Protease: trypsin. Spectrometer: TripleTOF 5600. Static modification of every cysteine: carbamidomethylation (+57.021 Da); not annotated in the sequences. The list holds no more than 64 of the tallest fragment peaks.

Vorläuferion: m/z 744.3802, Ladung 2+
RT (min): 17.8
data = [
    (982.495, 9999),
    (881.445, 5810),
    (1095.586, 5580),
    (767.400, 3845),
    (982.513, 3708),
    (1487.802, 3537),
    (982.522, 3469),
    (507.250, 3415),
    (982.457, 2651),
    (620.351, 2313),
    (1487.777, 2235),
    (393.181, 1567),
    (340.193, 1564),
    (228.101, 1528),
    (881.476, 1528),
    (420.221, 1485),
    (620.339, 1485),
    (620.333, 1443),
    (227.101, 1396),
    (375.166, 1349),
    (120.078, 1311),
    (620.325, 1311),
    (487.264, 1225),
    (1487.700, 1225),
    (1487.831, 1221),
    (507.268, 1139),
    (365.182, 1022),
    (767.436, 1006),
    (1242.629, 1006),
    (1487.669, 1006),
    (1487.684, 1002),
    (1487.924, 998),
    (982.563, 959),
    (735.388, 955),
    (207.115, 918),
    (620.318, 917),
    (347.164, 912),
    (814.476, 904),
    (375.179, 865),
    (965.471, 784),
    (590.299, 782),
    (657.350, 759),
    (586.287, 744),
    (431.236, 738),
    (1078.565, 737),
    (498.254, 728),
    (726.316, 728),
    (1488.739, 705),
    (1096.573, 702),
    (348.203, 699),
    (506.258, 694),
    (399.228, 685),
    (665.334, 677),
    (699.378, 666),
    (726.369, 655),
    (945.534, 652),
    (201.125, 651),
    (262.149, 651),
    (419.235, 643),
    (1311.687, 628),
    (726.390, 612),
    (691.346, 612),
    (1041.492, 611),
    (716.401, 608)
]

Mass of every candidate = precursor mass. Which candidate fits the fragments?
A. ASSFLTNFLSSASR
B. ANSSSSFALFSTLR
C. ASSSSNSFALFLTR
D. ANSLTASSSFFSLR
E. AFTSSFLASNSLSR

Final answer: A, ASSFLTNFLSSASR. Matched fragment ions of the b and y series: 12 for A, 0 for B, 2 for C, 0 for D and 1 for E.

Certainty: confident
Assignments: F immonium (120.078), b3-H2O (228.101), y2 (262.149), a4 (365.182), b4-H2O (375.166), b4 (393.181), y4 (420.221), b5 (506.258), y5 (507.250), y6 (620.339), y12(2+) (665.334), y7 (767.400), y8 (881.445), y9-NH3 (965.471), y9 (982.495), y10-NH3 (1078.565), y10 (1095.586), y11 (1242.629), y12-H2O (1311.687)